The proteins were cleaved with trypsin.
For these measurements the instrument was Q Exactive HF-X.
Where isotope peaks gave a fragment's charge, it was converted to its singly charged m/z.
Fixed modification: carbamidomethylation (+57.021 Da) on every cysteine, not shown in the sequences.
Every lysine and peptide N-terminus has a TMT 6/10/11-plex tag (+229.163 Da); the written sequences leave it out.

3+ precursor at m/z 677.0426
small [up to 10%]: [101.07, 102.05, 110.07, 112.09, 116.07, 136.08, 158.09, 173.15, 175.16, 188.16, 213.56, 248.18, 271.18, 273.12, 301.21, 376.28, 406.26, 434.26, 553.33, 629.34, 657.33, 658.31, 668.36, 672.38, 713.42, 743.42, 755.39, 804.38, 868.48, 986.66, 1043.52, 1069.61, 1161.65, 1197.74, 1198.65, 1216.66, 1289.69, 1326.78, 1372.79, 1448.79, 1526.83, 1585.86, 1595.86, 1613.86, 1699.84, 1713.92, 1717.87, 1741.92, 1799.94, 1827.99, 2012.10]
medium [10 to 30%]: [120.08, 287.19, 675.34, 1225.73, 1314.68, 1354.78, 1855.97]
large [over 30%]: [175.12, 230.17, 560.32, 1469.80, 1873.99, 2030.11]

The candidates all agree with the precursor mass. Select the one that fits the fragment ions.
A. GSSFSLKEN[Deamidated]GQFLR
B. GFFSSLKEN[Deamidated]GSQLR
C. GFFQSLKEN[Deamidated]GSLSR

Answer: B

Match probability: 0.99
Interpreted peaks: Q immonium = 101.07 | E immonium = 102.05 | R-NH3 immonium = 112.09 | F immonium = 120.08 | y_1-NH3 = 158.09 | y_1 = 175.12 | intact tag = 230.17 | y_2-NH3 = 271.18 | internal GSQ = 273.12 | b_1 = 287.19 | a_2 = 406.26 | b_2 = 434.26 | a_3 = 553.33 | y_5 = 560.32 | y_6-H2O = 657.33 | y_6-NH3 = 658.31 | b_4 = 668.36 | y_10-H2O²⁺ = 672.38 | y_6 = 675.34 | b_5 = 755.39 | y_7 = 804.38 | b_6 = 868.48 | y_8 = 1161.65 | a_7 = 1197.74 | b_7 = 1225.73 | a_8 = 1326.78 | b_8 = 1354.78 | y_11 = 1448.79 | b_9 = 1469.80 | b_10 = 1526.83 | a_11 = 1585.86 | y_12 = 1595.86 | b_11 = 1613.86 | a_12 = 1713.92 | b_12 = 1741.92